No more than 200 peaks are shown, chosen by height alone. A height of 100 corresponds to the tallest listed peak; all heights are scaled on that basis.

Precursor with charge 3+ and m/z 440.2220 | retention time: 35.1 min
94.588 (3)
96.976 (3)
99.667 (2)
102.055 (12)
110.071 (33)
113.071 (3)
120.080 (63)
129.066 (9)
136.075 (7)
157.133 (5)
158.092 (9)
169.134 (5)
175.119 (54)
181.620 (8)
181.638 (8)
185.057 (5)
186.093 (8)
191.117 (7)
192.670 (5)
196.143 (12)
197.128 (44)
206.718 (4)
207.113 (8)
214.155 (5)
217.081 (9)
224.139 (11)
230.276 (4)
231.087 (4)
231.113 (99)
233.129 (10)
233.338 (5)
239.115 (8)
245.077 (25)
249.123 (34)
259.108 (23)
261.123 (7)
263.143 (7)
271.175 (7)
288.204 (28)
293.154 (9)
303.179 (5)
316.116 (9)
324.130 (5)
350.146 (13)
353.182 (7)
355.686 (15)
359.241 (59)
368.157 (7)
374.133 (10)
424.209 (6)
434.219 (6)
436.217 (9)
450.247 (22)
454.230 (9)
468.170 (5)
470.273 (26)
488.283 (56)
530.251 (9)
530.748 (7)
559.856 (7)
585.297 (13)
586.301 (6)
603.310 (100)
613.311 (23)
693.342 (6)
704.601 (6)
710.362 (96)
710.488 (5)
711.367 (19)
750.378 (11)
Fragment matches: 710.362 -> y5, 120.080 -> imm F, 175.119 -> y1, 110.071 -> imm H, 613.311 -> y4, 450.247 -> y3, 711.367 -> y5 iso1, 355.686 -> y5^2, 350.146 -> ETH-18 internal, 102.055 -> imm E, 224.139 -> b2-18, 530.251 -> y8-18^2, 454.230 -> b4-18, 158.092 -> y1-17, 368.157 -> ETH internal, 353.182 -> b3-18, 530.748 -> y8-18^2 iso1, 136.075 -> imm Y, 434.219 -> prec-18^3, 693.342 -> y5-17, 424.209 -> y6^2, 303.179 -> y2, 214.155 -> a2
Sequence: QIETHPYFQR (0.99)
Theoretical neutral mass: 1317.6466 Da | Error: -1.8 ppm | Bond coverage: 6 of 9 | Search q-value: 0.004 | Observed mass: 1317.644 Da | Termini: one end was not made by the enzyme | Residues the ladder does not order: Q1-T4

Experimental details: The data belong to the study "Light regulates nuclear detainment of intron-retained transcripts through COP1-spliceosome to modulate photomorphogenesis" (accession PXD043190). Sample origin: Arabidopsis thaliana. Protease used: trypsin. The instrument in this experiment was Orbitrap Fusion; ions were fragmented by HCD.